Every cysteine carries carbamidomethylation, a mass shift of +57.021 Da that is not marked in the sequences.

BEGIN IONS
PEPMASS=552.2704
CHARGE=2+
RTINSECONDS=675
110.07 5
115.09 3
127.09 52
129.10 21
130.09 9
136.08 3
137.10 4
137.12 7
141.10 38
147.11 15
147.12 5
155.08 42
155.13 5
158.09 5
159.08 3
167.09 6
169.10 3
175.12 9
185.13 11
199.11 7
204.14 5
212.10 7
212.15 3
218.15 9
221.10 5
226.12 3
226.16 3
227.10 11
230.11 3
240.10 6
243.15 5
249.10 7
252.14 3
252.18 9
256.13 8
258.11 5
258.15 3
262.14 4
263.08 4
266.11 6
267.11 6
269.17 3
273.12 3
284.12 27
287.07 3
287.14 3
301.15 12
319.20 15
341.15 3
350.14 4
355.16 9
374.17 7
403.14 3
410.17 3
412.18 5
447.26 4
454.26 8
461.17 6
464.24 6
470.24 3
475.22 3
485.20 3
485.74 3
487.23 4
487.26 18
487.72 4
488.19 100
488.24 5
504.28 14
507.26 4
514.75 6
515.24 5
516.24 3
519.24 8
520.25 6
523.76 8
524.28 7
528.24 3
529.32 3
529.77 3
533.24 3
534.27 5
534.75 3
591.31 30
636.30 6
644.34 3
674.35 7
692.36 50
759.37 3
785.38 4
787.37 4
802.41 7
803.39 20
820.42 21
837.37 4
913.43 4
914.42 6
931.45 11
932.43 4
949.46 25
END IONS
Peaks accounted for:
| m/z | ion |
|---|---|
| 127.09 | a2+ |
| 129.10 | y1-H2O+ |
| 130.09 | y1-NH3+ |
| 147.11 | y1+ |
| 155.08 | b2+ |
| 199.11 | int. PE-CO |
| 212.10 | int. QT-H2O |
| 218.15 | y2+ |
| 227.10 | int. PE |
| 230.11 | int. QT |
| 240.10 | int. EQ-H2O |
| 256.13 | a3+ |
| 258.11 | int. EQ |
| 266.11 | b3-H2O+ |
| 273.12 | int. SGQ |
| 284.12 | b3+ |
| 287.14 | int. GQT |
| 301.15 | int. QTA |
| 319.20 | y3+ |
| 355.16 | int. PEQ |
| 374.17 | int. QTSG |
| 412.18 | b4+ |
| 447.26 | y4+ |
| 504.28 | y5+ |
| 514.75 | y10-H2O++ |
| 515.24 | y10-NH3++ |
| 523.76 | y10++ |
| 591.31 | y6+ |
| 674.35 | y7-H2O+ |
| 692.36 | y7+ |
| 802.41 | y8-H2O+ |
| 803.39 | y8-NH3+ |
| 820.42 | y8+ |
| 931.45 | y9-H2O+ |
| 932.43 | y9-NH3+ |
| 949.46 | y9+ |
Proposed peptide: GPEQTSGQTAK
Estimated confidence: 0.99
Intensity explained: 53%
Backbone bonds with an ion: 10 of 10
Protein's organism: Homo sapiens
Precursor neutral mass: 1102.526 Da
Order not fixed by the main ion series: none

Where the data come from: The sample derives from Homo sapiens. Conditions of this sample: clinical group: histologically normal; time: adult; material: B cells; extract: SDS-PAGE gel protein fractionation; method: gel fractionation, LTQ Orbitrap Elite; fraction: 02. Proteins were digested with trypsin. The peptide ions were fragmented by HCD.